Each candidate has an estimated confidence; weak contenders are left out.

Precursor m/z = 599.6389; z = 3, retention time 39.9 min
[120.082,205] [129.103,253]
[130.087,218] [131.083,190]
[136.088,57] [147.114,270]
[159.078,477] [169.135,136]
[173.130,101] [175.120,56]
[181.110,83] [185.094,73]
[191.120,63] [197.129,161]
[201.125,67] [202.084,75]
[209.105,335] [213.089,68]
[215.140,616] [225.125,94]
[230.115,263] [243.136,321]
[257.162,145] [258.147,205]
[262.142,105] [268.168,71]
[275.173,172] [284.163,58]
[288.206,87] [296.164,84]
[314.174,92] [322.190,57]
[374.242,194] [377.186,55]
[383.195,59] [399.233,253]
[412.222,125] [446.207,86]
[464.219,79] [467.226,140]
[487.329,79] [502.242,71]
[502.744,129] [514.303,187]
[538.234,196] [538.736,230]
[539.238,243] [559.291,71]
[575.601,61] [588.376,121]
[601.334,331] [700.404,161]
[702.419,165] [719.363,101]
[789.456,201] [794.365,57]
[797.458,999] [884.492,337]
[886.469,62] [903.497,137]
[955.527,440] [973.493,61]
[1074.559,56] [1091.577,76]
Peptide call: TGAFSIETSNSNTLVQK
Confidence: secure, 99%
Modifications: none
Elemental formula: C76H125N21O29
Theoretical neutral mass: 1795.8952 Da
Error: -0.2 ppm
Matched intensity: 35%
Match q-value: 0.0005
Precursor neutral mass: 1795.895 Da
Ion assignments: imm(F) 120.082, y1-H2O 129.103, y1-NH3 130.087, a2 131.083, y1 147.114, b2 159.078, b3 230.115, y2-H2O 257.162, y2-NH3 258.147, y2 275.173, y3 374.242, b4 377.186, b5-H2O 446.207, b5 464.219, y4 487.329, b6-H2O 559.291, y5 588.376, y6 702.419, y7 789.456, y8-NH3 886.469, y8 903.497, y9-NH3 973.493, y10-NH3 1074.559, y10 1091.577

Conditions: The sample was obtained from Trichoplusia ni. Experimental condition: strain: High Five cells; material: purified recombinant human UBR4/KCMF1/CALM1 complex with copurified insect proteins; extract: HisTrap affinity and size-exclusion purification. Enzyme: trypsin. Spectra were recorded on Orbitrap Exploris 480 using HCD fragmentation.